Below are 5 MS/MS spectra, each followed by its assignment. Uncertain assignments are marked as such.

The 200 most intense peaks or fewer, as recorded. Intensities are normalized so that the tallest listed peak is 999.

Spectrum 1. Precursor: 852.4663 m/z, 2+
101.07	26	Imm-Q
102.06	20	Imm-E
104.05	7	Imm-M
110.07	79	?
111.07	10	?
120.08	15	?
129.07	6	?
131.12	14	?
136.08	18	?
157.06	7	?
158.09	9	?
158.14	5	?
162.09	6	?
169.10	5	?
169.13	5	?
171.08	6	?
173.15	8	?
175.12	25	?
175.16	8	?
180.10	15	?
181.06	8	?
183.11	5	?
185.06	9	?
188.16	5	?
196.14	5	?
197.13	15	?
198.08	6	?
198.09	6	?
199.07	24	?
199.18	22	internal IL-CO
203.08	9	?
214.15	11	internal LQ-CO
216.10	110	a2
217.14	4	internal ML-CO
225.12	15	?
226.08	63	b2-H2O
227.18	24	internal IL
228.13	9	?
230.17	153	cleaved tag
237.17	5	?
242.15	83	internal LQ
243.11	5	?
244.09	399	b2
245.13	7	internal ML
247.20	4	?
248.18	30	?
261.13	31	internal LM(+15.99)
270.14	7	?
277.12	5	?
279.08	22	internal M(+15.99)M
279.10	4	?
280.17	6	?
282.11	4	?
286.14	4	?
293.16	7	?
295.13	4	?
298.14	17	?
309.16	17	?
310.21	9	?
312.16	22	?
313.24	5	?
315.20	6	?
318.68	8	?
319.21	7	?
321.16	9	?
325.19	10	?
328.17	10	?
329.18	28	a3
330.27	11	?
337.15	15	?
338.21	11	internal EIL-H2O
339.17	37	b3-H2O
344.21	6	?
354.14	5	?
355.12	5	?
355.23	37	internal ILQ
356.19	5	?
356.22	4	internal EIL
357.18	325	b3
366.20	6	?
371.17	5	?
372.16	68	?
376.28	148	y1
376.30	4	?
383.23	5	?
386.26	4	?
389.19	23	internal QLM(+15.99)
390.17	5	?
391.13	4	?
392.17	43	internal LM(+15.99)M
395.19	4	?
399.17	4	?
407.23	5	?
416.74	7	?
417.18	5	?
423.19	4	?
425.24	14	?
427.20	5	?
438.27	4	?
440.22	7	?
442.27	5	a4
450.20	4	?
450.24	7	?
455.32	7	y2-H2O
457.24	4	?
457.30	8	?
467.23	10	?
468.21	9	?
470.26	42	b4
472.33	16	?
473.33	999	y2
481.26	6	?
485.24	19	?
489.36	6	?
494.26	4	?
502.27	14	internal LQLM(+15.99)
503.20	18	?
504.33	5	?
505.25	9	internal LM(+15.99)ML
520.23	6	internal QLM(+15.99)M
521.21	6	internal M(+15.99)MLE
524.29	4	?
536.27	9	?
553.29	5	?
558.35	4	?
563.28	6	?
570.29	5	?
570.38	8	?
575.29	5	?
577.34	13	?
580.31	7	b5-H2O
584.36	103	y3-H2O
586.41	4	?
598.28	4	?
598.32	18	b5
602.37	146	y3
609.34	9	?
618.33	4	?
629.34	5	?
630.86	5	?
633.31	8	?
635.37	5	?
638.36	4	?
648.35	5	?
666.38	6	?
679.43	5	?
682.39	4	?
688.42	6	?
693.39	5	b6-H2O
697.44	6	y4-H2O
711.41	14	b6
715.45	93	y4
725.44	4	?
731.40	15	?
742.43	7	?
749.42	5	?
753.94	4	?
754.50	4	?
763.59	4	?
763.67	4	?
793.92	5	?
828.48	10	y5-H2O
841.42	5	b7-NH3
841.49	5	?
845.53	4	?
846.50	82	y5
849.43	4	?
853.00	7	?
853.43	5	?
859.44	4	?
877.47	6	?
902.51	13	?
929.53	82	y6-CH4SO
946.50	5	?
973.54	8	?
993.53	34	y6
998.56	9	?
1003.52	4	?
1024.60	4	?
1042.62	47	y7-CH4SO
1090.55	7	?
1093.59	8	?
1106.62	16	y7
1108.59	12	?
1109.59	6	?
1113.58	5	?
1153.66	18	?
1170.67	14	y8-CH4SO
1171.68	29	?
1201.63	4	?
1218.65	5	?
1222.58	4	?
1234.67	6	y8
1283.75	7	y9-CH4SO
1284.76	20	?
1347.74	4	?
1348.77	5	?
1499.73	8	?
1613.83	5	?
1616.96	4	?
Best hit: NEILQLM(+15.99)MLEPK(+229.16)
Reliability: almost certain
Runners-up: none
Calculated mass: 1702.9201 Da
Share of listed intensity explained: 73%
Residues whose order the peaks leave open: N1-E2

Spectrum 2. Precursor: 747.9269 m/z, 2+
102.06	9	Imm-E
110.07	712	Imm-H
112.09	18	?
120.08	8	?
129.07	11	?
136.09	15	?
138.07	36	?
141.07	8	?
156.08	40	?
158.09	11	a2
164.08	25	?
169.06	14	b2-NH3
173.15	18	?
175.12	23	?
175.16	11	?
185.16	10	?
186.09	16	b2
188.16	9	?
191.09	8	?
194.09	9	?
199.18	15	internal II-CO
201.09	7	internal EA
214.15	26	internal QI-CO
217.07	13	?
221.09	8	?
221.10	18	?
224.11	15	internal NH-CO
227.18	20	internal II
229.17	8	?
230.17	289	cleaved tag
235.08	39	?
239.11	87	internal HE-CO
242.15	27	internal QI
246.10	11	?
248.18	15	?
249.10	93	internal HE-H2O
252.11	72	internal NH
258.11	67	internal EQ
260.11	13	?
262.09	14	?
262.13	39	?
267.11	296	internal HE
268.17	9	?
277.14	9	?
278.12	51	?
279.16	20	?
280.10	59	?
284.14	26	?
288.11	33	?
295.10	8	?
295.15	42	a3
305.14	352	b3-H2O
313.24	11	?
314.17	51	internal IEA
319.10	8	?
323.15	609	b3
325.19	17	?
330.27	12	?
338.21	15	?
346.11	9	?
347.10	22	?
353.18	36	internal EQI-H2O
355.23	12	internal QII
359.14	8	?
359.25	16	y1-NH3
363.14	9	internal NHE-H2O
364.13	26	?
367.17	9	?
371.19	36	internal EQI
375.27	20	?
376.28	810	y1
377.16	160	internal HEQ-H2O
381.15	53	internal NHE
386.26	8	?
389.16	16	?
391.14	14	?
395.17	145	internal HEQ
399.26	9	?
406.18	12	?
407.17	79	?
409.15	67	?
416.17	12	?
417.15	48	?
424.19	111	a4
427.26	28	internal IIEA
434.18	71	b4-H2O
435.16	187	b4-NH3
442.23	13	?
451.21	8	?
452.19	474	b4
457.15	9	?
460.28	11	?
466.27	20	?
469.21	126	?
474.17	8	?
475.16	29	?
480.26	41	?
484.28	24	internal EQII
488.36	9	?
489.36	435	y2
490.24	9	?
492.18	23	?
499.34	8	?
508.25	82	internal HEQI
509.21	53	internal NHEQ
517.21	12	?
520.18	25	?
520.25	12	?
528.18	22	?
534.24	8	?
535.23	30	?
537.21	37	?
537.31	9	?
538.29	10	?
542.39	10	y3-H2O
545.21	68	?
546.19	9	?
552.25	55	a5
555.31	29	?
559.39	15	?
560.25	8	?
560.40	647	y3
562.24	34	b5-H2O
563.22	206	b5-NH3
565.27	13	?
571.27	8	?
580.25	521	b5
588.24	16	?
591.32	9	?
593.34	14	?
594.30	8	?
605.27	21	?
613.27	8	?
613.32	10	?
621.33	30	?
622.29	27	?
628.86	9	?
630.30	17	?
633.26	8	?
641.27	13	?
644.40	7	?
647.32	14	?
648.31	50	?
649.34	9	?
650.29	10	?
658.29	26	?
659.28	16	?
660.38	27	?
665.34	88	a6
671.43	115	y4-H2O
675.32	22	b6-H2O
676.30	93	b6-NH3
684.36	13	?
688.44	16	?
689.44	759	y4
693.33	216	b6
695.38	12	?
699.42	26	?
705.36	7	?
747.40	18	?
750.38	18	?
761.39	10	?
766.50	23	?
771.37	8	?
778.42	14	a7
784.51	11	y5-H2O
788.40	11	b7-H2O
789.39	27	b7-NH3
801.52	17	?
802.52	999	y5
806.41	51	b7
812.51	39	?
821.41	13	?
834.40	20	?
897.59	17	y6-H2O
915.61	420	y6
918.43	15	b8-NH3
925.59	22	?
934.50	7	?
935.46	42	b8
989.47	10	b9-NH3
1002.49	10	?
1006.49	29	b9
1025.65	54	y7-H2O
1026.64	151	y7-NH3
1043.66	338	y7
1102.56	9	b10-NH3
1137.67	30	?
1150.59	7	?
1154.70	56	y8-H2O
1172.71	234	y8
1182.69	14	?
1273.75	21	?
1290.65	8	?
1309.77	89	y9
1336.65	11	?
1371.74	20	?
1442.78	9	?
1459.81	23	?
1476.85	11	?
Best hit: ANHEQIIEAIK(+229.16)
Reliability: almost certain
Runners-up: none
Calculated mass: 1493.8405 Da
Share of listed intensity explained: 82%
Species: Staphylococcus aureus
Residues whose order the peaks leave open: A1-N2

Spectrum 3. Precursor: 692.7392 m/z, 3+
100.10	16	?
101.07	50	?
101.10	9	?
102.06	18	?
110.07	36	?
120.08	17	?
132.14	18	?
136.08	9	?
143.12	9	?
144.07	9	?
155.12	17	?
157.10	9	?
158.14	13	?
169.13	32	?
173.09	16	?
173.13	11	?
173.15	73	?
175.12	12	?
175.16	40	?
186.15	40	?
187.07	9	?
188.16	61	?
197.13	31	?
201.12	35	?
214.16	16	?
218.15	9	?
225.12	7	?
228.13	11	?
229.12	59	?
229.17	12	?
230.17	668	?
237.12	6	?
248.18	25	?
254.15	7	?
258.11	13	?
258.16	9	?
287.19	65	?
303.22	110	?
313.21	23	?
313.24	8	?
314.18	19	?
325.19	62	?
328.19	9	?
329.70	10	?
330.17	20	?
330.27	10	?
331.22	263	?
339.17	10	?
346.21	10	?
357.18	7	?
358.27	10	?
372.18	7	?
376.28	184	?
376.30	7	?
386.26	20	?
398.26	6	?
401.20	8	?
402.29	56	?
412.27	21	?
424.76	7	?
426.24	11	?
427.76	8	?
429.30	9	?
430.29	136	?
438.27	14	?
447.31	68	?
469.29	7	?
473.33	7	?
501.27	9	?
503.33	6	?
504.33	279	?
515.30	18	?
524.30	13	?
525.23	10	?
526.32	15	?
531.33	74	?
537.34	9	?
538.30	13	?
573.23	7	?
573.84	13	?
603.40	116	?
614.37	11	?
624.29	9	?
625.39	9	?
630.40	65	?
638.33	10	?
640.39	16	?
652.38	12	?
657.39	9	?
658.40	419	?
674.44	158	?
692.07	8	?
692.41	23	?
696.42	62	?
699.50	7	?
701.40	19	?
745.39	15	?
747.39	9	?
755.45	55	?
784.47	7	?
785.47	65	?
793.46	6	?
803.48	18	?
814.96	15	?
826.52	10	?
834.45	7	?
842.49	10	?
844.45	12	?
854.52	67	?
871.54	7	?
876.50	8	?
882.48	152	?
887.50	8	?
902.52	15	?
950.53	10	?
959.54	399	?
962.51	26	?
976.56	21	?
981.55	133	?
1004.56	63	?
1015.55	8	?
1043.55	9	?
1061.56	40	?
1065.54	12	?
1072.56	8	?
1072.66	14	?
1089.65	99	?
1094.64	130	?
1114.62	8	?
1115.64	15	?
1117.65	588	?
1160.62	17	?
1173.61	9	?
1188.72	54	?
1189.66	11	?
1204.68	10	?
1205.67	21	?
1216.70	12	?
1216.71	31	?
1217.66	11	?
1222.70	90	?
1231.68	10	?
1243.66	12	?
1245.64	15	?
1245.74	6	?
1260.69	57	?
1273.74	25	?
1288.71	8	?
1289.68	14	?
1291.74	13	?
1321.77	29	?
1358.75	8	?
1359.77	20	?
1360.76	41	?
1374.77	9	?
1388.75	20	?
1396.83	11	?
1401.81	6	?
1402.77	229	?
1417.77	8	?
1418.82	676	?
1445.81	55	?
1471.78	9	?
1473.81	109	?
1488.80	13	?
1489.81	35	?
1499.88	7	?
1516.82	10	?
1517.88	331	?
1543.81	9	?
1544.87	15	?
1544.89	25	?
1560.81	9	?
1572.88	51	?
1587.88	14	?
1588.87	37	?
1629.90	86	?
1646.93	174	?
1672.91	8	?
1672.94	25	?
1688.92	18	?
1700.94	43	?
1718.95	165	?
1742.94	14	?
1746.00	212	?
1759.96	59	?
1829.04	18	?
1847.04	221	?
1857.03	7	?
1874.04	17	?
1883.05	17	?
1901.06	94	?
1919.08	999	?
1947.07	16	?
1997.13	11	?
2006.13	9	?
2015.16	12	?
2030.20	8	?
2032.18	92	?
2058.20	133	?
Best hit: not identified

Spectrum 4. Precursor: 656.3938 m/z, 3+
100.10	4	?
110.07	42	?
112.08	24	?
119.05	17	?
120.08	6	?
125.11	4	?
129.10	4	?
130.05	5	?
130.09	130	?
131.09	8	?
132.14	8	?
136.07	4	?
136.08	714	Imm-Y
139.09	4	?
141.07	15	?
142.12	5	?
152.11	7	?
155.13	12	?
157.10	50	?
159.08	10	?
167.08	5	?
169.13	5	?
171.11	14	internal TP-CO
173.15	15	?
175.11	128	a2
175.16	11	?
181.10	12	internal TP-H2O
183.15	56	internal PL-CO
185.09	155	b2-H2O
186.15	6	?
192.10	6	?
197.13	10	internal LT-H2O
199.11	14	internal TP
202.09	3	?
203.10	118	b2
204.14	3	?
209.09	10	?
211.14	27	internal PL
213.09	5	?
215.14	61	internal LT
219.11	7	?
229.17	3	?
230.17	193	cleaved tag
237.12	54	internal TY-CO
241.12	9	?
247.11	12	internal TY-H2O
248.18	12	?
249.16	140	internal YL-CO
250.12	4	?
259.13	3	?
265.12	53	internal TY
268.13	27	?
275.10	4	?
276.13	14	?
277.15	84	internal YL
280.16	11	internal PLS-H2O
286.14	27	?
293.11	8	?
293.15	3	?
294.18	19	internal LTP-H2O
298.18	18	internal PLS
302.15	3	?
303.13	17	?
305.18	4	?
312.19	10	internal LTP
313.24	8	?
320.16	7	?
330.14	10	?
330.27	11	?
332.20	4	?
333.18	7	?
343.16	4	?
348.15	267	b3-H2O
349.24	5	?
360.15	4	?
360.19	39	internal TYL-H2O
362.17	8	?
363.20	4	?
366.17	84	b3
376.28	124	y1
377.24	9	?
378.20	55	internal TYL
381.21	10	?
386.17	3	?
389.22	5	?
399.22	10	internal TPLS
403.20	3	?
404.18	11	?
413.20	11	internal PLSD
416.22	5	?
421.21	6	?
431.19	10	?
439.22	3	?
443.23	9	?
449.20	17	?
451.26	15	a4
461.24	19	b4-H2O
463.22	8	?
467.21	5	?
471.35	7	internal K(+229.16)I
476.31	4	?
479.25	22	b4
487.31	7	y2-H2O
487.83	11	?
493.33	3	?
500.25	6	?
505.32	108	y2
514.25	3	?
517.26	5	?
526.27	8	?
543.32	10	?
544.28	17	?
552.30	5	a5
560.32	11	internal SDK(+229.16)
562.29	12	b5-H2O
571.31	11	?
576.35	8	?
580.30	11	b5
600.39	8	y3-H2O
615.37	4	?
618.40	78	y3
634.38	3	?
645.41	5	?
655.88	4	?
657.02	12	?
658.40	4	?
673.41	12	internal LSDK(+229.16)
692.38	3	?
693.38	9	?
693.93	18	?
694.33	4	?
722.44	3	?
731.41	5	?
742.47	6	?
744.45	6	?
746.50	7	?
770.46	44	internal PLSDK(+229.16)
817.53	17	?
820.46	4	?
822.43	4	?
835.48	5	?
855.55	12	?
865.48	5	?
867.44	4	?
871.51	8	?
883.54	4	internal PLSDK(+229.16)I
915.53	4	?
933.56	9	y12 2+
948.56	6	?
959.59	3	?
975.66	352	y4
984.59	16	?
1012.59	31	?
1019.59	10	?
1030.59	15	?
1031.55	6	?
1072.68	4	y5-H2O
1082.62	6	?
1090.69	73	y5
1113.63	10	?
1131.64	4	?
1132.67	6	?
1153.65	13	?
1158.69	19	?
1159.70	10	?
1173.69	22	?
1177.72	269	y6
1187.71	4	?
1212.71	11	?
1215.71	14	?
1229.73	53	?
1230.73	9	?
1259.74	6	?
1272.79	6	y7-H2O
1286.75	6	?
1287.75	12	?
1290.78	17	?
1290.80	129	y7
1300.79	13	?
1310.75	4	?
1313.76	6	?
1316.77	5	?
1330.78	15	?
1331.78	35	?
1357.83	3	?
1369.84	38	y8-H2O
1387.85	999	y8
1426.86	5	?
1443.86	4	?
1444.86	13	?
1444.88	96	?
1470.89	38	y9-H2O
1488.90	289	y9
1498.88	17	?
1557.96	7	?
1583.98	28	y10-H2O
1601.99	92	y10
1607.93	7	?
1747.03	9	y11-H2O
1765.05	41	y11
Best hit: TTYLTPLSDK(+229.16)IEK(+229.16)
Reliability: highly likely
Runners-up: none
Calculated mass: 1966.1392 Da
Share of listed intensity explained: 77%
Residues whose order the peaks leave open: none

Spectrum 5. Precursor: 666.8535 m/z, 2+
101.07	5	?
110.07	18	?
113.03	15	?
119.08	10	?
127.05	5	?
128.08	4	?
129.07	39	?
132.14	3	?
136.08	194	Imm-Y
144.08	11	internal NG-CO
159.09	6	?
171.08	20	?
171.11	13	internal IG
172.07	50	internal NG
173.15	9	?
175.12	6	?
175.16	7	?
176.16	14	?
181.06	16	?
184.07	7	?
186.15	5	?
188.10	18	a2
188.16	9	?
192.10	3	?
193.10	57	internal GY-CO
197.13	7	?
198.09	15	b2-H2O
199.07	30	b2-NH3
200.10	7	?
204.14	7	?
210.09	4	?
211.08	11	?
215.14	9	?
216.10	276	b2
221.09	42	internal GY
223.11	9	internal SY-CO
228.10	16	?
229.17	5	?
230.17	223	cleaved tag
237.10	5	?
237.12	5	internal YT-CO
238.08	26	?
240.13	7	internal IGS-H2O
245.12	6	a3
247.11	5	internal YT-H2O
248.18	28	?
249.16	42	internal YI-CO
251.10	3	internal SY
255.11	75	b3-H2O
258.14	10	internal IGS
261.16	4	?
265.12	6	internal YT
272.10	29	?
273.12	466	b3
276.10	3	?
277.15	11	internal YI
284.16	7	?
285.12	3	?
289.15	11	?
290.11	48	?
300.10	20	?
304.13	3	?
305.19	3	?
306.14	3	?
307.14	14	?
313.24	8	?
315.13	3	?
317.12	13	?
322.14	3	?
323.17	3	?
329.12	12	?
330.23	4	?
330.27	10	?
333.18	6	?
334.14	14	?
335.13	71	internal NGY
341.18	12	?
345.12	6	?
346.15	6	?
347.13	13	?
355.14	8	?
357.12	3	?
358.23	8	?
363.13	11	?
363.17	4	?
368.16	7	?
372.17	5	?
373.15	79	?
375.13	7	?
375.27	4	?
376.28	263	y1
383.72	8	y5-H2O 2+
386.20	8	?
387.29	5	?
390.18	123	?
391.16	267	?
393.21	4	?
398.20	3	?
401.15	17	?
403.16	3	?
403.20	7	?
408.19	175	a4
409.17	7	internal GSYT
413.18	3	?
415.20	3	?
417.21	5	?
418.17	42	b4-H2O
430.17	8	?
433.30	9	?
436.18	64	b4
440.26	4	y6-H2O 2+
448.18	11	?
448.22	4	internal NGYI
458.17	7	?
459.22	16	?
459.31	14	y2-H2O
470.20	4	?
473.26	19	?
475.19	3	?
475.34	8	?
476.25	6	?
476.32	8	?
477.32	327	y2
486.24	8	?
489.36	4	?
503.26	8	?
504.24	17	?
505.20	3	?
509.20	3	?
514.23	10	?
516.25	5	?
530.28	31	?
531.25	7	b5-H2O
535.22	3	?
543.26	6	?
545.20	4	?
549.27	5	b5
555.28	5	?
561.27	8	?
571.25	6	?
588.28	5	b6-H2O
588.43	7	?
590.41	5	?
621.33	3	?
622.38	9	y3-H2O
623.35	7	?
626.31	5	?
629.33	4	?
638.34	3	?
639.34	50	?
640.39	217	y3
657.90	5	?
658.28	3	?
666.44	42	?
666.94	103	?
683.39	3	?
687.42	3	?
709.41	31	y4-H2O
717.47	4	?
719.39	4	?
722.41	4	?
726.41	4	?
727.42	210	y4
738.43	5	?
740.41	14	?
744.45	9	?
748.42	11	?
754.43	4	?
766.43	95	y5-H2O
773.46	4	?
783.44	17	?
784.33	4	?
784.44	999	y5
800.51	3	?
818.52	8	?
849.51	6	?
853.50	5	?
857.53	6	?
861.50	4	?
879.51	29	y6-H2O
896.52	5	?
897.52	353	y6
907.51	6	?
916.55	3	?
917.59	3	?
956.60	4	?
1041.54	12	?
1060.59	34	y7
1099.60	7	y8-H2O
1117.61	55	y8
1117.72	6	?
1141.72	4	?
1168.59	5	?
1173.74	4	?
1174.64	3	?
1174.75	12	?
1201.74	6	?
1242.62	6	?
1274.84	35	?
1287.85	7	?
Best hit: TNGYIGSYTK(+229.16)
Reliability: almost certain
Runners-up: none
Calculated mass: 1331.6924 Da
Share of listed intensity explained: 71%
Species: Staphylococcus aureus
Residues whose order the peaks leave open: T1-N2

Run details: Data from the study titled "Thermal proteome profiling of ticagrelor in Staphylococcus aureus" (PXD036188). Sample organism: Staphylococcus aureus. enzyme=trypsin. Instrument used: Q Exactive.